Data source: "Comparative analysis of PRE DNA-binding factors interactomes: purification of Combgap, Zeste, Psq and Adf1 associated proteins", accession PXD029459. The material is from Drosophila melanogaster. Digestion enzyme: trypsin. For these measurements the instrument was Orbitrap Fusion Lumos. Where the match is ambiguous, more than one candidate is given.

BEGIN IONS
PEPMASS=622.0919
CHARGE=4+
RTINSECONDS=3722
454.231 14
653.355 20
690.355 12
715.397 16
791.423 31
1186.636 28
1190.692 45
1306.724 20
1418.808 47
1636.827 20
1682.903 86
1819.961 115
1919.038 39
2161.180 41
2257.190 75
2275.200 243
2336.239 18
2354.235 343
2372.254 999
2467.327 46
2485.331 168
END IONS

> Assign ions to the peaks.
1190.692 y11, 653.355 y12^2+ +D, 1418.808 y13 +L, 791.423 y14^2+ +Y, 1682.903 y15 +T, 2161.180 y19, 2275.200 y20 +N, 2372.254 y21 +P, 1186.636 y21^2+, 454.231 b4, 1819.961 b16, 1919.038 b17 +V, 2257.190 y20-H2O, 2354.235 y21-H2O, 690.355 b12-NH3^2+, 2485.331 precursor

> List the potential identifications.
* LPNELVHTYLDTIGRPVVSFSK: 99%

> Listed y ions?
y11, y12, y13, y14, y15, y19, y20 and y21.

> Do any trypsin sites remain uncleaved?
No missed sites.

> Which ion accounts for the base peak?
The annotation at m/z 2372.254 is y21, which stands for the last 21 residues (PNELVHTYLDTIGRPVVSFSK), charge 1+.